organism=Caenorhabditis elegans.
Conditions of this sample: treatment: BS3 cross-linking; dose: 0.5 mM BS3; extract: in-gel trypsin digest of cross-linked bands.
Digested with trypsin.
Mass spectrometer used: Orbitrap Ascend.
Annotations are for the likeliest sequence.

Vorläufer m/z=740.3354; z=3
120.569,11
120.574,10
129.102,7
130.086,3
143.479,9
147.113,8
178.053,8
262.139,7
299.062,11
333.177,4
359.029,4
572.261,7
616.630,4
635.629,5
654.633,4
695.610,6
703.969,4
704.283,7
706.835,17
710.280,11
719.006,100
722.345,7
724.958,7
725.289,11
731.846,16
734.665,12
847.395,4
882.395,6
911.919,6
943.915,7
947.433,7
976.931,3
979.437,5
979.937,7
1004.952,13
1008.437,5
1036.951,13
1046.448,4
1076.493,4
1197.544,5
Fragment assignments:
mz,ion
129.102,y1-18
130.086,y1-17
147.113,y1
262.139,y2
333.177,y3
572.261,b10(2+)
635.629,y17(3+)
706.835,b13(2+)
719.006,precursor-64(3+)
734.665,precursor-17(3+)
943.915,b17(2+)
979.437,y9
1036.951,b19(2+)
1076.493,y10
Shortlist:
1. [Carbamidomethyl]-AADDRNETGRPATPTM[Oxidation]EADK, outside chance
2. AAD[Carbamidomethyl]DRNETGRPATPTM[Oxidation]EADK, outside chance
3. AADD[Carbamidomethyl]RNETGRPATPTM[Oxidation]EADK, outside chance
4. AADDRNE[Carbamidomethyl]TGRPATPTM[Oxidation]EADK, outside chance
Observed mass: 2217.984 Da